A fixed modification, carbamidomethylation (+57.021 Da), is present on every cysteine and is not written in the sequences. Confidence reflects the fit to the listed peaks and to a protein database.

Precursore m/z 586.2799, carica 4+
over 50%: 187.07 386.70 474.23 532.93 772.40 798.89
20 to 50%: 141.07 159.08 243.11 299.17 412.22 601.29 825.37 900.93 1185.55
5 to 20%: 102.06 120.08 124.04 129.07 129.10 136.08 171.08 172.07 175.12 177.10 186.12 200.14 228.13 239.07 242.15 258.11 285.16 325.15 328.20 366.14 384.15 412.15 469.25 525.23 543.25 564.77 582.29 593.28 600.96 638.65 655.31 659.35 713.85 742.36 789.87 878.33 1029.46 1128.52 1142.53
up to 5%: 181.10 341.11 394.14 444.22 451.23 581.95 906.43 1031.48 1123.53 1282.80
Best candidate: GEAGNIGFP[Oxidation]GP[Oxidation]KGPSGDP[Oxidation]GKP[Oxidation]GER [fairly confident, 90%]
Mods: oxidation on P9, oxidation on P11, oxidation on P18 and oxidation on P21
Molecular formula: C98H152N30O37
Calculated monoisotopic mass: 2341.0935 Da
Intensity explained: 81%
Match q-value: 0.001
From protein: Collagen alpha-2(I) chain (Col1a2, Q01149)
Protein positions: 493-516
Taxon: Mus musculus
Measured neutral mass: 2341.090 Da
What each peak is: 102.06 [imm. E], 120.08 [imm. F], 129.07 [internal AG], 159.08 [a2], 171.08 [internal P[Oxidation]G], 172.07 [internal GN], 175.12 [y1], 181.10 [y3(2+)], 186.12 [internal KG], 187.07 [b2], 200.14 [internal NI-28], 228.13 [internal NI], 242.15 [internal P[Oxidation]K], 243.11 [internal AGN], 258.11 [b3], 285.16 [internal GNI], 299.17 [internal GP[Oxidation]K], 386.70 [y7(2+)], 412.15 [b5-17], 412.22 [internal P[Oxidation]GP[Oxidation]K], 474.23 [y4], 525.23 [b6-17], 532.93 [y16(3+)], 564.77 [y11(2+)], 581.95 [y17(3+)], 582.29 [y17(3+)+i], 593.28 [y12(2+)], 600.96 [y18(3+)], 601.29 [y18(3+)+i], 638.65 [y19(3+)], 659.35 [y6], 713.85 [y14(2+)], 742.36 [y15(2+)], 772.40 [y7], 789.87 [y16-18(2+)], 798.89 [y16(2+)], 900.93 [y18(2+)], 1029.46 [b11], 1031.48 [y10], 1128.52 [y11], 1185.55 [y12]

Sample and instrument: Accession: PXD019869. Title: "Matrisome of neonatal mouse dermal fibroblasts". The sample derives from Mus musculus. Conditions of this sample: material: extracellular matrix deposited by neonatal dermal fibroblasts; genotype: wild type; extract: decellularized matrix, urea solubilized, deglycosylated, Lys-C/trypsin digest. The peptides result from digestion with trypsin. Run on LTQ Orbitrap Velos.